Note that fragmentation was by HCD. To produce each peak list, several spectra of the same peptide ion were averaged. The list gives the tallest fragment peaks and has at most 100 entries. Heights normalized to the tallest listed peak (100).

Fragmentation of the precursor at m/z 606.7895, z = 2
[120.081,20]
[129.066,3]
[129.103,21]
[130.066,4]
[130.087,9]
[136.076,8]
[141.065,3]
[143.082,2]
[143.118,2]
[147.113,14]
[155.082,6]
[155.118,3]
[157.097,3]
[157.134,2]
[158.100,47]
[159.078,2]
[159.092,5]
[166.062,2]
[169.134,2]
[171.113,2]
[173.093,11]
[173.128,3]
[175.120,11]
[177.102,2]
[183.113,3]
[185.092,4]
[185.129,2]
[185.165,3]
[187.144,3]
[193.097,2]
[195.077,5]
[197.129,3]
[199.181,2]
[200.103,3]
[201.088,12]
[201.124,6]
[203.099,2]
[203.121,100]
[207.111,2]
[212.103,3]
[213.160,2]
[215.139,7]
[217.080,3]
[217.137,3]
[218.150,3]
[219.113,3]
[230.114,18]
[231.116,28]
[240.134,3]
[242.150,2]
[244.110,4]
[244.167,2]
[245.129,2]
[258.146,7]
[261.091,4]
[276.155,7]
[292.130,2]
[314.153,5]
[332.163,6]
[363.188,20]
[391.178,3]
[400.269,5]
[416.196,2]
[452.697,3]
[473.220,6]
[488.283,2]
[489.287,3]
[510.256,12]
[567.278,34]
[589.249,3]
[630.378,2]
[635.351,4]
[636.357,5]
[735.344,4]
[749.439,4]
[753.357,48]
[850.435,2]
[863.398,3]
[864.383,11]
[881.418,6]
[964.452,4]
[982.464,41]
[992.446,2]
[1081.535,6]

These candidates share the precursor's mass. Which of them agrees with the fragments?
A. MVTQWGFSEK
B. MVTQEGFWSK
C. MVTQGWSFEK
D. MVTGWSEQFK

A.

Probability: 0.99
Peak assignments: 120.081 Imm-F, 129.103 y1-H2O, 130.087 y1-NH3, 147.113 y1, 159.092 Imm-W, 173.128 internal VT-CO, 183.113 internal VT-H2O, 201.124 internal VT, 203.121 a2, 212.103 internal TQ-H2O, 217.080 internal SE, 230.114 internal TQ, 231.116 b2, 244.110 internal WG, 258.146 y2-H2O, 276.155 y2, 292.130 internal GFS, 314.153 b3-H2O, 332.163 b3, 363.188 y3, 391.178 internal WGF, 416.196 internal TQW, 473.220 internal TQWG, 510.256 y4, 567.278 y5, 735.344 y6-H2O, 753.357 y6, 863.398 y7-H2O, 864.383 y7-NH3, 881.418 y7, 964.452 y8-H2O, 982.464 y8, 1081.535 y9